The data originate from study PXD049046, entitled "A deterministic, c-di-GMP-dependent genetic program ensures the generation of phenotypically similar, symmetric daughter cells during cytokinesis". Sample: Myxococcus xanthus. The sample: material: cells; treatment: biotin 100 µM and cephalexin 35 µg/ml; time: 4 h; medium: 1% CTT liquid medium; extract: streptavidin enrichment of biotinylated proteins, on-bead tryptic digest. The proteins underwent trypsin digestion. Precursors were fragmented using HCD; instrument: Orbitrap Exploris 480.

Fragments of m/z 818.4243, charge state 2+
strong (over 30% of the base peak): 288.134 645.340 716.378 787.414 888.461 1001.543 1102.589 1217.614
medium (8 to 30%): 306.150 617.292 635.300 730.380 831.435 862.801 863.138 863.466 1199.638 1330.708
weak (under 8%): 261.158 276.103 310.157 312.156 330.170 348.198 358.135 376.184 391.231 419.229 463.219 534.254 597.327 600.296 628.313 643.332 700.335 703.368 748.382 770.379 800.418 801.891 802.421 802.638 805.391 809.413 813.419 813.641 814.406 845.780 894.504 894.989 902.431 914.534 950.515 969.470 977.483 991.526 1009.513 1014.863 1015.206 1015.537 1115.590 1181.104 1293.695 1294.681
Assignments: y5 at 645.34, y6 at 716.38, y7 at 787.41, y8 at 888.46, y9 at 1001.54, y10 at 1102.59, y11 at 1217.61, b3 at 306.15, b4 at 419.23, b5 at 534.25, b6 at 635.30, b7 at 748.38, b10 at 991.53, b13 at 1330.71, y5-NH3 at 628.31, y7-NH3 at 770.38, b3-H2O at 288.13, b6-H2O at 617.29, b7-H2O at 730.38, b8-H2O at 831.44, a4 at 391.23, p-H2O++ at 809.41, FL internal at 261.16, FLD internal at 376.18, SFLD internal at 463.22
Assignment: ASFLDTLTAAPIEMR (prob. 0.99)
Theoretical neutral mass: 1634.8338 Da
Mass error: +0.2 ppm
Explained intensity: 71%
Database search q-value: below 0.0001
Taxon: Myxococcus xanthus
Neutral mass: 1634.834 Da
Order not fixed by the main ion series: A1-F3, P11-E13, M14-R15